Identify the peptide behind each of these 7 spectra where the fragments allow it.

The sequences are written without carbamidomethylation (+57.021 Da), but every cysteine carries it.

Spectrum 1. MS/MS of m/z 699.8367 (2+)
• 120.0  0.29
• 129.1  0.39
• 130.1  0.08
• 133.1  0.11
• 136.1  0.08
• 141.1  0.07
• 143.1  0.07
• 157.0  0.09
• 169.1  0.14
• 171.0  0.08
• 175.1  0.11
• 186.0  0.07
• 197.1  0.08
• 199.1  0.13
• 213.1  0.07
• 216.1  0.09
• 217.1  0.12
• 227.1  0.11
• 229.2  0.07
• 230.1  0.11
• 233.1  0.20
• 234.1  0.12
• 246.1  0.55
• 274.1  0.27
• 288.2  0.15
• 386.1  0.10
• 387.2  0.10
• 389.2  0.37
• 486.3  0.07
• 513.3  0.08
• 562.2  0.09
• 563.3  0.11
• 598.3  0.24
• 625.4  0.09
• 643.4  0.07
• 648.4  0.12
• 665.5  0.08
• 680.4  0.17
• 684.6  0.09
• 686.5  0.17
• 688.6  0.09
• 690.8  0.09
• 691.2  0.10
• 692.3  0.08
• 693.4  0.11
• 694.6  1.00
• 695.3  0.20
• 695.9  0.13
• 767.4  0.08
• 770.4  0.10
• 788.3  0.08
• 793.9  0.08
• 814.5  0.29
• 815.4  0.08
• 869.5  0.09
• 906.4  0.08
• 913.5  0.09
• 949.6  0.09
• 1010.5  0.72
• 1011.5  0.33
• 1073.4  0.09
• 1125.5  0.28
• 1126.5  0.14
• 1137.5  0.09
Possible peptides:
* CLDPVDTPNPTR[Methyl] (0.35)
* CLDPVD[Methyl]TPNPTR (0.30)
The fragments leave the site open.
Matched peaks for the first candidate:
• 120.0  0.29 "unassigned"
• 129.1  0.39 "unassigned"
• 130.1  0.08 "unassigned"
• 133.1  0.11 "a1"
• 136.1  0.08 "unassigned"
• 141.1  0.07 "unassigned"
• 143.1  0.07 "unassigned"
• 157.0  0.09 "unassigned"
• 169.1  0.14 "unassigned"
• 171.0  0.08 "y1-H2O"
• 175.1  0.11 "unassigned"
• 186.0  0.07 "unassigned"
• 197.1  0.08 "unassigned"
• 199.1  0.13 "unassigned"
• 213.1  0.07 "unassigned"
• 216.1  0.09 "unassigned"
• 217.1  0.12 "unassigned"
• 227.1  0.11 "unassigned"
• 229.2  0.07 "unassigned"
• 230.1  0.11 "unassigned"
• 233.1  0.20 "unassigned"
• 234.1  0.12 "unassigned"
• 246.1  0.55 "a2"
• 274.1  0.27 "b2"
• 288.2  0.15 "unassigned"
• 386.1  0.10 "unassigned"
• 387.2  0.10 "unassigned"
• 389.2  0.37 "b3"
• 486.3  0.07 "b4"
• 513.3  0.08 "unassigned"
• 562.2  0.09 "unassigned"
• 563.3  0.11 "y10++"
• 598.3  0.24 "y5"
• 625.4  0.09 "unassigned"
• 643.4  0.07 "unassigned"
• 648.4  0.12 "unassigned"
• 665.5  0.08 "unassigned"
• 680.4  0.17 "unassigned"
• 684.6  0.09 "unassigned"
• 686.5  0.17 "unassigned"
• 688.6  0.09 "unassigned"
• 690.8  0.09 "precursor-H2O++"
• 691.2  0.10 "unassigned"
• 692.3  0.08 "unassigned"
• 693.4  0.11 "unassigned"
• 694.6  1.00 "unassigned"
• 695.3  0.20 "unassigned"
• 695.9  0.13 "unassigned"
• 767.4  0.08 "unassigned"
• 770.4  0.10 "unassigned"
• 788.3  0.08 "unassigned"
• 793.9  0.08 "unassigned"
• 814.5  0.29 "y7"
• 815.4  0.08 "y7 M+1"
• 869.5  0.09 "unassigned"
• 906.4  0.08 "unassigned"
• 913.5  0.09 "y8"
• 949.6  0.09 "unassigned"
• 1010.5  0.72 "y9"
• 1011.5  0.33 "y9 M+1"
• 1073.4  0.09 "unassigned"
• 1125.5  0.28 "y10"
• 1126.5  0.14 "y10 M+1"
• 1137.5  0.09 "unassigned"

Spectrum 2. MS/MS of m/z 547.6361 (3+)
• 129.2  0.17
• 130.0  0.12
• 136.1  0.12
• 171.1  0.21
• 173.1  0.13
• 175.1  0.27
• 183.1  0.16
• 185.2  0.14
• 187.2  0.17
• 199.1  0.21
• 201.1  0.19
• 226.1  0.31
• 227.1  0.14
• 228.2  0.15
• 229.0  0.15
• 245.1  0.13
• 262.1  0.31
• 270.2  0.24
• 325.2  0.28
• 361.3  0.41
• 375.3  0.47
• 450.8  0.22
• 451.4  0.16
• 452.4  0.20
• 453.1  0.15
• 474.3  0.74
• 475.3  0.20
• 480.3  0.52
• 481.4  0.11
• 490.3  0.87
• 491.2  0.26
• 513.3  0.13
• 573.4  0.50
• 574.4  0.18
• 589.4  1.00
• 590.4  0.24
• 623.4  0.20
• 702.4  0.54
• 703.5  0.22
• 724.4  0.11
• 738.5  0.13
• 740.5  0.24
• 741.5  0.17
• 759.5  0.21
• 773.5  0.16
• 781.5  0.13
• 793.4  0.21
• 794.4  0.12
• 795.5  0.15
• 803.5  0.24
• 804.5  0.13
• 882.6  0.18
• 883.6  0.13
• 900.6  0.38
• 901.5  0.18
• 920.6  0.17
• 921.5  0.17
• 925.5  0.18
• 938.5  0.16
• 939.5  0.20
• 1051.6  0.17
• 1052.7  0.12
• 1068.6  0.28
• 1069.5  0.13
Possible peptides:
* RIPIE[Methyl]DGSGEVVLSR (0.85)
Molecular formula: C70H121N21O24 | Intensity explained: 43% | Protein's organism: Homo sapiens
Matched peaks:
• 129.2  0.17 "a1"
• 130.0  0.12 "unassigned"
• 136.1  0.12 "unassigned"
• 171.1  0.21 "unassigned"
• 173.1  0.13 "unassigned"
• 175.1  0.27 "y1"
• 183.1  0.16 "unassigned"
• 185.2  0.14 "unassigned"
• 187.2  0.17 "unassigned"
• 199.1  0.21 "unassigned"
• 201.1  0.19 "unassigned"
• 226.1  0.31 "unassigned"
• 227.1  0.14 "unassigned"
• 228.2  0.15 "unassigned"
• 229.0  0.15 "unassigned"
• 245.1  0.13 "y2-NH3"
• 262.1  0.31 "y2"
• 270.2  0.24 "b2"
• 325.2  0.28 "unassigned"
• 361.3  0.41 "unassigned"
• 375.3  0.47 "y3"
• 450.8  0.22 "unassigned"
• 451.4  0.16 "unassigned"
• 452.4  0.20 "y9++ or a4"
• 453.1  0.15 "unassigned"
• 474.3  0.74 "y4"
• 475.3  0.20 "y4 M+1"
• 480.3  0.52 "b4"
• 481.4  0.11 "b4 M+1"
• 490.3  0.87 "unassigned"
• 491.2  0.26 "unassigned"
• 513.3  0.13 "unassigned"
• 573.4  0.50 "y5"
• 574.4  0.18 "y5 M+1"
• 589.4  1.00 "unassigned"
• 590.4  0.24 "unassigned"
• 623.4  0.20 "b5"
• 702.4  0.54 "y6"
• 703.5  0.22 "y6 M+1"
• 724.4  0.11 "unassigned"
• 738.5  0.13 "b6"
• 740.5  0.24 "unassigned"
• 741.5  0.17 "unassigned"
• 759.5  0.21 "y7"
• 773.5  0.16 "unassigned"
• 781.5  0.13 "unassigned"
• 793.4  0.21 "unassigned"
• 794.4  0.12 "unassigned"
• 795.5  0.15 "b7"
• 803.5  0.24 "unassigned"
• 804.5  0.13 "unassigned"
• 882.6  0.18 "b8"
• 883.6  0.13 "b8 M+1"
• 900.6  0.38 "unassigned"
• 901.5  0.18 "unassigned"
• 920.6  0.17 "unassigned"
• 921.5  0.17 "b9-H2O"
• 925.5  0.18 "unassigned"
• 938.5  0.16 "unassigned"
• 939.5  0.20 "b9"
• 1051.6  0.17 "unassigned"
• 1052.7  0.12 "unassigned"
• 1068.6  0.28 "b10"
• 1069.5  0.13 "b10 M+1"

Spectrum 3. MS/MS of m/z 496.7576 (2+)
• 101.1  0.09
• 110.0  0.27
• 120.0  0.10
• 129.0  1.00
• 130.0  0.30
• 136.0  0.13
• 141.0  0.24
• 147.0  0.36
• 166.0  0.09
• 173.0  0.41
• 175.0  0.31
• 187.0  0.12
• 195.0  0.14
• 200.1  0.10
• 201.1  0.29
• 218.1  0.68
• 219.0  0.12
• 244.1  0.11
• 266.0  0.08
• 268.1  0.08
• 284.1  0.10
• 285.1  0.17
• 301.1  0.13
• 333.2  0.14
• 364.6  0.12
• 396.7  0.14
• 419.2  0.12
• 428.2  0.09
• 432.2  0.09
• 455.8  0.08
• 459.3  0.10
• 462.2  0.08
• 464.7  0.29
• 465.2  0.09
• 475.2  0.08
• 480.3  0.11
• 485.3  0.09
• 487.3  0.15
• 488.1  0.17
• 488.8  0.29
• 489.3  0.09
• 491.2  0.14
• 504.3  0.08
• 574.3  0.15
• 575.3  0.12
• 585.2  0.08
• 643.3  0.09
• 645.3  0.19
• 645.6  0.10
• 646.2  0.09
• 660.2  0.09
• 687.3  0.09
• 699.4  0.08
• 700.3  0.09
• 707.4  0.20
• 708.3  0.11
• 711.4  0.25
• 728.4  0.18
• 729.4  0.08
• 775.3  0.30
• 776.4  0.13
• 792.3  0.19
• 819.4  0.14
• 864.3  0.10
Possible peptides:
* GE[Methyl]M[Oxidation]ALKDAK (0.90)
Molecular formula: C41H73N11O15S | Intensity explained: 41%
Matched peaks:
• 101.1  0.09 "unassigned"
• 110.0  0.27 "unassigned"
• 120.0  0.10 "unassigned"
• 129.0  1.00 "y1-H2O"
• 130.0  0.30 "unassigned"
• 136.0  0.13 "unassigned"
• 141.0  0.24 "unassigned"
• 147.0  0.36 "y1"
• 166.0  0.09 "unassigned"
• 173.0  0.41 "a2"
• 175.0  0.31 "unassigned"
• 187.0  0.12 "unassigned"
• 195.0  0.14 "unassigned"
• 200.1  0.10 "y2-H2O"
• 201.1  0.29 "b2"
• 218.1  0.68 "y2"
• 219.0  0.12 "unassigned"
• 244.1  0.11 "unassigned"
• 266.0  0.08 "unassigned"
• 268.1  0.08 "unassigned"
• 284.1  0.10 "unassigned"
• 285.1  0.17 "unassigned"
• 301.1  0.13 "unassigned"
• 333.2  0.14 "y3"
• 364.6  0.12 "unassigned"
• 396.7  0.14 "y7++"
• 419.2  0.12 "b4"
• 428.2  0.09 "unassigned"
• 432.2  0.09 "unassigned"
• 455.8  0.08 "unassigned"
• 459.3  0.10 "unassigned"
• 462.2  0.08 "unassigned"
• 464.7  0.29 "unassigned"
• 465.2  0.09 "unassigned"
• 475.2  0.08 "unassigned"
• 480.3  0.11 "unassigned"
• 485.3  0.09 "unassigned"
• 487.3  0.15 "unassigned"
• 488.1  0.17 "unassigned"
• 488.8  0.29 "unassigned"
• 489.3  0.09 "unassigned"
• 491.2  0.14 "unassigned"
• 504.3  0.08 "unassigned"
• 574.3  0.15 "y5"
• 575.3  0.12 "unassigned"
• 585.2  0.08 "unassigned"
• 643.3  0.09 "b6-NH3"
• 645.3  0.19 "y6"
• 645.6  0.10 "unassigned"
• 646.2  0.09 "unassigned"
• 660.2  0.09 "b6"
• 687.3  0.09 "unassigned"
• 699.4  0.08 "unassigned"
• 700.3  0.09 "unassigned"
• 707.4  0.20 "unassigned"
• 708.3  0.11 "unassigned"
• 711.4  0.25 "unassigned"
• 728.4  0.18 "unassigned"
• 729.4  0.08 "unassigned"
• 775.3  0.30 "b7"
• 776.4  0.13 "b7 M+1"
• 792.3  0.19 "y7"
• 819.4  0.14 "unassigned"
• 864.3  0.10 "unassigned"

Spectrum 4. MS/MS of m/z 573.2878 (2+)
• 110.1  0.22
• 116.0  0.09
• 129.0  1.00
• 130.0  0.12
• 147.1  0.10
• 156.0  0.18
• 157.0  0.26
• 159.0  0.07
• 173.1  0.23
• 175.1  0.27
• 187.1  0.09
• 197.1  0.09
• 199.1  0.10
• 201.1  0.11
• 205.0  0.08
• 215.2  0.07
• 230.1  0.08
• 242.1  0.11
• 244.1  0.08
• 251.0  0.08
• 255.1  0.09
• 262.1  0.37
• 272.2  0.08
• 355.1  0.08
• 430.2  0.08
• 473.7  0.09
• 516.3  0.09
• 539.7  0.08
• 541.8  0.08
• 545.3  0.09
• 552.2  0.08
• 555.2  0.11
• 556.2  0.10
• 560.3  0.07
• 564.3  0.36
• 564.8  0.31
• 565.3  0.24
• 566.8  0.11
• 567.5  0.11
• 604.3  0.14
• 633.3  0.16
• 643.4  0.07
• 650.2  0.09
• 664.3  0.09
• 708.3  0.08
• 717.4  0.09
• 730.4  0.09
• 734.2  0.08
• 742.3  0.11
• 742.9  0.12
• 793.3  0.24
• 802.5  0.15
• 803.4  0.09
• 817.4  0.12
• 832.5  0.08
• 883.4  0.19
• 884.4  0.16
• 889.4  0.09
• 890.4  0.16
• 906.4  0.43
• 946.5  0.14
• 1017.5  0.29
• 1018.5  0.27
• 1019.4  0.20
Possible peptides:
* KGE[Methyl]SGQSWPR (0.35)
Matched peaks:
• 110.1  0.22 "unassigned"
• 116.0  0.09 "unassigned"
• 129.0  1.00 "unassigned"
• 130.0  0.12 "unassigned"
• 147.1  0.10 "unassigned"
• 156.0  0.18 "unassigned"
• 157.0  0.26 "unassigned"
• 159.0  0.07 "imm. W"
• 173.1  0.23 "unassigned"
• 175.1  0.27 "y1"
• 187.1  0.09 "unassigned"
• 197.1  0.09 "unassigned"
• 199.1  0.10 "unassigned"
• 201.1  0.11 "unassigned"
• 205.0  0.08 "unassigned"
• 215.2  0.07 "unassigned"
• 230.1  0.08 "unassigned"
• 242.1  0.11 "unassigned"
• 244.1  0.08 "unassigned"
• 251.0  0.08 "unassigned"
• 255.1  0.09 "y2-NH3"
• 262.1  0.37 "unassigned"
• 272.2  0.08 "y2"
• 355.1  0.08 "unassigned"
• 430.2  0.08 "unassigned"
• 473.7  0.09 "unassigned"
• 516.3  0.09 "unassigned"
• 539.7  0.08 "unassigned"
• 541.8  0.08 "unassigned"
• 545.3  0.09 "y4"
• 552.2  0.08 "unassigned"
• 555.2  0.11 "unassigned"
• 556.2  0.10 "unassigned"
• 560.3  0.07 "unassigned"
• 564.3  0.36 "precursor-H2O++"
• 564.8  0.31 "unassigned"
• 565.3  0.24 "unassigned"
• 566.8  0.11 "unassigned"
• 567.5  0.11 "unassigned"
• 604.3  0.14 "unassigned"
• 633.3  0.16 "unassigned"
• 643.4  0.07 "unassigned"
• 650.2  0.09 "unassigned"
• 664.3  0.09 "unassigned"
• 708.3  0.08 "unassigned"
• 717.4  0.09 "unassigned"
• 730.4  0.09 "y6"
• 734.2  0.08 "unassigned"
• 742.3  0.11 "unassigned"
• 742.9  0.12 "unassigned"
• 793.3  0.24 "unassigned"
• 802.5  0.15 "unassigned"
• 803.4  0.09 "unassigned"
• 817.4  0.12 "y7"
• 832.5  0.08 "unassigned"
• 883.4  0.19 "unassigned"
• 884.4  0.16 "unassigned"
• 889.4  0.09 "unassigned"
• 890.4  0.16 "unassigned"
• 906.4  0.43 "unassigned"
• 946.5  0.14 "unassigned"
• 1017.5  0.29 "y9"
• 1018.5  0.27 "unassigned"
• 1019.4  0.20 "unassigned"

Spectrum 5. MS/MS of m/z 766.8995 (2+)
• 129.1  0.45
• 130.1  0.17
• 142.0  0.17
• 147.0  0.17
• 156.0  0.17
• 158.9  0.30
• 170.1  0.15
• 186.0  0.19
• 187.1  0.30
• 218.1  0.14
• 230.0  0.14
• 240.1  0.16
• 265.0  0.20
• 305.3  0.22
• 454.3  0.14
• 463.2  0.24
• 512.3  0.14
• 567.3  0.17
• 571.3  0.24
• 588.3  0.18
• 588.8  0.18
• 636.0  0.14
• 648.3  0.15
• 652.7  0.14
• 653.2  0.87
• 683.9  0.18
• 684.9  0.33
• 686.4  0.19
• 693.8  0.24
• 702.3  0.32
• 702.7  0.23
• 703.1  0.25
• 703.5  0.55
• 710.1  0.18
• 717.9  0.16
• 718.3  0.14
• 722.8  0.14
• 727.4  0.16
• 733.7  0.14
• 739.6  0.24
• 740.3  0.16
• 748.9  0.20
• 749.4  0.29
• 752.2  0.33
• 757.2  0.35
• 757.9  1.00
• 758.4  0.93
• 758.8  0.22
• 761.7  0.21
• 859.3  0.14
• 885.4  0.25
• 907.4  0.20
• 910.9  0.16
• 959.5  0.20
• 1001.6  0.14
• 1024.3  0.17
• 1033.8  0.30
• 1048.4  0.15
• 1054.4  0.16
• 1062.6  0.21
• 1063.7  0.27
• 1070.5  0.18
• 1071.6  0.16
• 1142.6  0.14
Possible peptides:
* LDELRDE[Methyl]GKASSAK (0.35)
* LDELR[Methyl]DEGKASSAK (0.30)
* LDELRD[Methyl]EGKASSAK (0.15)
* LDE[Methyl]LRDEGKASSAK (0.05)
The fragments leave the site open.
Protein's organism: Homo sapiens
Matched peaks for the first candidate:
• 129.1  0.45 "y1-H2O"
• 130.1  0.17 "unassigned"
• 142.0  0.17 "unassigned"
• 147.0  0.17 "y1"
• 156.0  0.17 "unassigned"
• 158.9  0.30 "unassigned"
• 170.1  0.15 "unassigned"
• 186.0  0.19 "unassigned"
• 187.1  0.30 "unassigned"
• 218.1  0.14 "y2"
• 230.0  0.14 "unassigned"
• 240.1  0.16 "unassigned"
• 265.0  0.20 "unassigned"
• 305.3  0.22 "y3"
• 454.3  0.14 "unassigned"
• 463.2  0.24 "y5"
• 512.3  0.14 "unassigned"
• 567.3  0.17 "unassigned"
• 571.3  0.24 "unassigned"
• 588.3  0.18 "unassigned"
• 588.8  0.18 "unassigned"
• 636.0  0.14 "unassigned"
• 648.3  0.15 "y7"
• 652.7  0.14 "unassigned"
• 653.2  0.87 "y12++"
• 683.9  0.18 "unassigned"
• 684.9  0.33 "unassigned"
• 686.4  0.19 "unassigned"
• 693.8  0.24 "unassigned"
• 702.3  0.32 "unassigned"
• 702.7  0.23 "unassigned"
• 703.1  0.25 "unassigned"
• 703.5  0.55 "unassigned"
• 710.1  0.18 "unassigned"
• 717.9  0.16 "unassigned"
• 718.3  0.14 "unassigned"
• 722.8  0.14 "unassigned"
• 727.4  0.16 "unassigned"
• 733.7  0.14 "unassigned"
• 739.6  0.24 "unassigned"
• 740.3  0.16 "unassigned"
• 748.9  0.20 "unassigned"
• 749.4  0.29 "unassigned"
• 752.2  0.33 "unassigned"
• 757.2  0.35 "unassigned"
• 757.9  1.00 "precursor-H2O++"
• 758.4  0.93 "unassigned"
• 758.8  0.22 "unassigned"
• 761.7  0.21 "unassigned"
• 859.3  0.14 "unassigned"
• 885.4  0.25 "b7"
• 907.4  0.20 "unassigned"
• 910.9  0.16 "unassigned"
• 959.5  0.20 "unassigned"
• 1001.6  0.14 "unassigned"
• 1024.3  0.17 "unassigned"
• 1033.8  0.30 "unassigned"
• 1048.4  0.15 "unassigned"
• 1054.4  0.16 "unassigned"
• 1062.6  0.21 "y10"
• 1063.7  0.27 "unassigned"
• 1070.5  0.18 "b9"
• 1071.6  0.16 "unassigned"
• 1142.6  0.14 "unassigned"

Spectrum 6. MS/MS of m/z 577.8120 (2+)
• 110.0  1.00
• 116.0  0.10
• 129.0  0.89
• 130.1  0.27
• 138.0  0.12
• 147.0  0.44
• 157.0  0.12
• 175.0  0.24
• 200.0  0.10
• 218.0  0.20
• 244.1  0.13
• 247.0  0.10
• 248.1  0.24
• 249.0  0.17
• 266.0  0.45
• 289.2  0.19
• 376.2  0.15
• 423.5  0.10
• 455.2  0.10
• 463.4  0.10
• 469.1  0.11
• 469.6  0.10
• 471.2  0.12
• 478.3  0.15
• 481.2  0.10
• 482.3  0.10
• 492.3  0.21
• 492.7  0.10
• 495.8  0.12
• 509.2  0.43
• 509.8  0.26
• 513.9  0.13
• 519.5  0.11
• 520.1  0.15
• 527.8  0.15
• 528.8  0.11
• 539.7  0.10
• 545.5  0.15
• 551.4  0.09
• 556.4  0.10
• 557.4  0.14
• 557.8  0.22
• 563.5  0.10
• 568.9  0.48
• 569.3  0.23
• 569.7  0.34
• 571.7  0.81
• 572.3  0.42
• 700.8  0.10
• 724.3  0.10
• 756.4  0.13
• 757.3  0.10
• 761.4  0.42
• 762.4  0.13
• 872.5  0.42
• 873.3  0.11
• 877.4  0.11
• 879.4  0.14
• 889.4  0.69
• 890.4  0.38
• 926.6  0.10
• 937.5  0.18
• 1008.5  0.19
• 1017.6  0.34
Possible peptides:
* HKQSLE[Methyl]EAAK (0.45)
* HKQSLEE[Methyl]AAK (0.45)
The fragments leave the site open.
Protein's organism: Homo sapiens
Matched peaks for the first candidate:
• 110.0  1.00 "unassigned"
• 116.0  0.10 "unassigned"
• 129.0  0.89 "y1-H2O"
• 130.1  0.27 "unassigned"
• 138.0  0.12 "unassigned"
• 147.0  0.44 "y1"
• 157.0  0.12 "unassigned"
• 175.0  0.24 "unassigned"
• 200.0  0.10 "y2-H2O"
• 218.0  0.20 "y2"
• 244.1  0.13 "unassigned"
• 247.0  0.10 "unassigned"
• 248.1  0.24 "b2-H2O"
• 249.0  0.17 "unassigned"
• 266.0  0.45 "b2"
• 289.2  0.19 "y3"
• 376.2  0.15 "b3-H2O"
• 423.5  0.10 "unassigned"
• 455.2  0.10 "unassigned"
• 463.4  0.10 "unassigned"
• 469.1  0.11 "unassigned"
• 469.6  0.10 "unassigned"
• 471.2  0.12 "unassigned"
• 478.3  0.15 "unassigned"
• 481.2  0.10 "b4"
• 482.3  0.10 "unassigned"
• 492.3  0.21 "unassigned"
• 492.7  0.10 "unassigned"
• 495.8  0.12 "unassigned"
• 509.2  0.43 "y9++"
• 509.8  0.26 "unassigned"
• 513.9  0.13 "unassigned"
• 519.5  0.11 "unassigned"
• 520.1  0.15 "unassigned"
• 527.8  0.15 "unassigned"
• 528.8  0.11 "unassigned"
• 539.7  0.10 "unassigned"
• 545.5  0.15 "unassigned"
• 551.4  0.09 "unassigned"
• 556.4  0.10 "unassigned"
• 557.4  0.14 "unassigned"
• 557.8  0.22 "unassigned"
• 563.5  0.10 "unassigned"
• 568.9  0.48 "precursor-H2O++"
• 569.3  0.23 "unassigned"
• 569.7  0.34 "unassigned"
• 571.7  0.81 "unassigned"
• 572.3  0.42 "unassigned"
• 700.8  0.10 "unassigned"
• 724.3  0.10 "unassigned"
• 756.4  0.13 "unassigned"
• 757.3  0.10 "unassigned"
• 761.4  0.42 "y7"
• 762.4  0.13 "y7 M+1"
• 872.5  0.42 "unassigned"
• 873.3  0.11 "unassigned"
• 877.4  0.11 "unassigned"
• 879.4  0.14 "unassigned"
• 889.4  0.69 "y8"
• 890.4  0.38 "y8 M+1"
• 926.6  0.10 "unassigned"
• 937.5  0.18 "b8"
• 1008.5  0.19 "b9"
• 1017.6  0.34 "y9"

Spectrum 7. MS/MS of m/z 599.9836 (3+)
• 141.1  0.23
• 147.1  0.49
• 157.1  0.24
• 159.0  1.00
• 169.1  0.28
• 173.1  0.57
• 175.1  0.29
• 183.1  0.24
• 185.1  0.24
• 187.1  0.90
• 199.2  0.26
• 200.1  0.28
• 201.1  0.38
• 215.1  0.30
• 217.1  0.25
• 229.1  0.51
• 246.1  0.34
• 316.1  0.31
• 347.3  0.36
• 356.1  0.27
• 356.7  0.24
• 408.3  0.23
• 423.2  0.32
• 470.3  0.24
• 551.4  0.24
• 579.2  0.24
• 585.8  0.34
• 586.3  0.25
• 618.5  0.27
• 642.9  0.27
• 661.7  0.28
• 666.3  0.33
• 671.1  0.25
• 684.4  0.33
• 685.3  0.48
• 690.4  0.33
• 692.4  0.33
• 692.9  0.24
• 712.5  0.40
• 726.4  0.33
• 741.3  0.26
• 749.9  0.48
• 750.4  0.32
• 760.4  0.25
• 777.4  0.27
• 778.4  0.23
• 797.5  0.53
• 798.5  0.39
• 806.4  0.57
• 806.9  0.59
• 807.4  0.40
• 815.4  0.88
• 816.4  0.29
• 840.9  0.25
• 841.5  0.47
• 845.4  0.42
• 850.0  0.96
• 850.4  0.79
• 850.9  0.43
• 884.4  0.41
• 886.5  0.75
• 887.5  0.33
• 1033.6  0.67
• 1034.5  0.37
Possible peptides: unassigned

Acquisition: The specimen is from Homo sapiens. The digest was prepared with trypsin. Fragment m/z values are accurate only to about 0.5.